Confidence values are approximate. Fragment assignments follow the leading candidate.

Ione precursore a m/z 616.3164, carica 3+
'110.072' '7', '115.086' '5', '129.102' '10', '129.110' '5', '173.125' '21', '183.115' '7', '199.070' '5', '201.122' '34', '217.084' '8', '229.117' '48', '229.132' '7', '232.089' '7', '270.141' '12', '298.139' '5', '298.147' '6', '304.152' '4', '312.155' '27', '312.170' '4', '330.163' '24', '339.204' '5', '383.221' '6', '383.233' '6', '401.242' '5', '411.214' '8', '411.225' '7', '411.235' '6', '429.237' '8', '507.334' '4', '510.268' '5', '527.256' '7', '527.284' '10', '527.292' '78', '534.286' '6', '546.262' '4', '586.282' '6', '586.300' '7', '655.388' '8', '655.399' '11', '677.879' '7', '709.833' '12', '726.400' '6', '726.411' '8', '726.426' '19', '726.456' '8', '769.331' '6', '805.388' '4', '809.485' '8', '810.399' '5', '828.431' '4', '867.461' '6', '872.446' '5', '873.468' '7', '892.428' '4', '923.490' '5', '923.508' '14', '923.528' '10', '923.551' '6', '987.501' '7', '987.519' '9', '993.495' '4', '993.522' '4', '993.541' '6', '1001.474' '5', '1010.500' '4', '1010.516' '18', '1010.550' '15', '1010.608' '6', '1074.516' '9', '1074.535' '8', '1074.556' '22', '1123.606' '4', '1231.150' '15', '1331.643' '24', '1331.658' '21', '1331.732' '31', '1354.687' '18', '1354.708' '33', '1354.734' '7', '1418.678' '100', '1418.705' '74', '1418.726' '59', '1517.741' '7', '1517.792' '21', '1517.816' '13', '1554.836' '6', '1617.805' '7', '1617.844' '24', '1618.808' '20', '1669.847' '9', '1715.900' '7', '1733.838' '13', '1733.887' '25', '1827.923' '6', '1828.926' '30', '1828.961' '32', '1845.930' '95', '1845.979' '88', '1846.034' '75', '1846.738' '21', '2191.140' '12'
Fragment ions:
m/z 527.292: y5
m/z 655.388: y6
m/z 726.426: y7
m/z 873.468: y8
m/z 987.501: y9
m/z 1074.535: y10
m/z 1331.658: y13
m/z 1418.705: y14
m/z 1517.792: y15
m/z 1618.808: y16
m/z 1733.838: y17
m/z 229.117: b2
m/z 330.163: b3
m/z 429.237: b4
m/z 510.268: y5-17
m/z 923.508: y9-64
m/z 1354.708: y14-64
m/z 1669.847: y17-64
m/z 312.155: b3-18
m/z 411.225: b4-18
m/z 201.122: a2
m/z 401.242: a4
Hits:
  IDTVSGSLSNM(+15.99)AKPRAPS (0.99)
Chemical formula: C76H131N23O28S
Calculated mass: 1845.9255 Da
Error: +1.0 ppm
Intensity explained: 31%
Species: Homo sapiens
Precursor neutral mass: 1845.927 Da

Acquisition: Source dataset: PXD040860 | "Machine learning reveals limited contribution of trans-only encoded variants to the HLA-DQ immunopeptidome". The sample was prepared from Homo sapiens. Sample details: run type: fraction series; strain: IHW09090; material: HLA-homozygous B lymphoblastoid cells; medium: RPMI with 15% fetal bovine serum and sodium pyruvate; extract: HLA-DQ-bound peptides (SPVL3 antibody affinity eluate); fraction: RP-HPLC fraction 19. Enzyme: none (no digestion step). Acquired on TripleTOF 5600.